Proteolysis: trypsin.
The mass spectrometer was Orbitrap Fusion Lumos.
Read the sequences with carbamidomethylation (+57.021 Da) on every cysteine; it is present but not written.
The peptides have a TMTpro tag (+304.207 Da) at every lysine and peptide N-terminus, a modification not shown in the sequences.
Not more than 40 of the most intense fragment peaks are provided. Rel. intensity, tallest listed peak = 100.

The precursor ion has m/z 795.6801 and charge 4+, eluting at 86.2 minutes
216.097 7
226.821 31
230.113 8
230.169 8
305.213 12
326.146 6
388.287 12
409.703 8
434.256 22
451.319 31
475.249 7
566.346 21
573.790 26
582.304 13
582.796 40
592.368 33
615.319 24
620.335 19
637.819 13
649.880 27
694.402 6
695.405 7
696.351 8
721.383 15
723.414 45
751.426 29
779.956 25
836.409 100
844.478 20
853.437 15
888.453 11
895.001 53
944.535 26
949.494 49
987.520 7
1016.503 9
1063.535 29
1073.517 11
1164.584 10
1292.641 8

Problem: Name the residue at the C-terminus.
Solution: That is lysine (K).

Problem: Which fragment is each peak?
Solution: internal NT at 216.10, internal TQ at 230.11, cleaved tag at 305.21, b1 at 434.26, y1 at 451.32, y2 at 566.35, y5²⁺ at 592.37, b2 at 620.34, y6²⁺ at 649.88, y3 at 694.40, internal FDK at 695.41, b3 at 721.38, y7²⁺ at 723.41, y4 at 751.43, y8²⁺ at 779.96, b4 at 836.41, y9²⁺ at 844.48, y10²⁺ at 895.00, y11²⁺ at 944.54, b5 at 949.49, b6 at 1063.54, b7 at 1164.58, b8 at 1292.64

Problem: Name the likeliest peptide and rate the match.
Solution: EWTDLNTQVTELFDKGQDK 99%